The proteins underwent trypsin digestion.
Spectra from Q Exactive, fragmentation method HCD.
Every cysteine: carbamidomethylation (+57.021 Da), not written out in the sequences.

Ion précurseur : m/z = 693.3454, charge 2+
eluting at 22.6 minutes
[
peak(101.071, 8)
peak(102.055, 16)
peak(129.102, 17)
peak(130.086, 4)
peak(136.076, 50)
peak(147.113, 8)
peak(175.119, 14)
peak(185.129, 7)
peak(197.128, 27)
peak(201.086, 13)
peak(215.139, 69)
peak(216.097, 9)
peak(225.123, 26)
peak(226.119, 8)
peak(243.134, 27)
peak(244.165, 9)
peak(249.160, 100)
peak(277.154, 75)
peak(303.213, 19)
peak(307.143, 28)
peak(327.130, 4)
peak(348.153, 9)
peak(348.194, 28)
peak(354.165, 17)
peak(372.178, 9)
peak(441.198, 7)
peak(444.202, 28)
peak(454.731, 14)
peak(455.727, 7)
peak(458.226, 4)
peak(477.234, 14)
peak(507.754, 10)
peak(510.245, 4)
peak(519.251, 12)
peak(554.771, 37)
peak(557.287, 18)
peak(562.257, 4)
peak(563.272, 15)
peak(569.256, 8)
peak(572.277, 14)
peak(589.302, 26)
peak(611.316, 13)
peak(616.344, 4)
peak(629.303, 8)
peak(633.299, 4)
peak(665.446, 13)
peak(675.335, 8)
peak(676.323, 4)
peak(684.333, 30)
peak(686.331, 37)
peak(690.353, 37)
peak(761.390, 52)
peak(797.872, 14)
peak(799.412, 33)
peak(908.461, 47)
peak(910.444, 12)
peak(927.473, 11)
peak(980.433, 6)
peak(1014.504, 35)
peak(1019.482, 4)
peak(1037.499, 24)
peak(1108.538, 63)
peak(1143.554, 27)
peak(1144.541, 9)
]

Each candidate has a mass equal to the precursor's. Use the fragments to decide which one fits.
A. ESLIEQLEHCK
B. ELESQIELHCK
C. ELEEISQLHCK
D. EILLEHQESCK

B; ELESQIELHCK. b and y ions with a match: 4 for A, 13 for B, 10 for C and 5 for D.

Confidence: 90%
Peak assignments: 147.113 (y1) | 307.143 (y2) | 444.202 (y3) | 557.287 (y4) | 686.331 (y5) | 799.412 (y6) | 927.473 (y7) | 1014.504 (y8) | 507.754 (y8++) | 1143.554 (y9) | 572.277 (y9++) | 243.134 (b2) | 372.178 (b3) | 129.102 (y1-H2O) | 130.086 (y1-NH3) | 910.444 (y7-NH3) | 455.727 (y7-NH3++) | 563.272 (y9-H2O++) | 225.123 (b2-H2O) | 354.165 (b3-H2O) | 441.198 (b4-H2O) | 569.256 (b5-H2O) | 102.055 (a1) | 215.139 (a2) | 684.333 (p-H2O++) | 458.226 (internal-LESQ) | 101.071 (Imm-Q)
Likely co-fragmented peptide: YLAEFATGNDRK (2+), giving 277.154 (b2) | 303.213 (y2) | 348.194 (b3) | 477.234 (b4) | 589.302 (y5) | 690.353 (y6) | 761.390 (y7) | 908.461 (y8) | 1037.499 (y9) | 1108.538 (y10)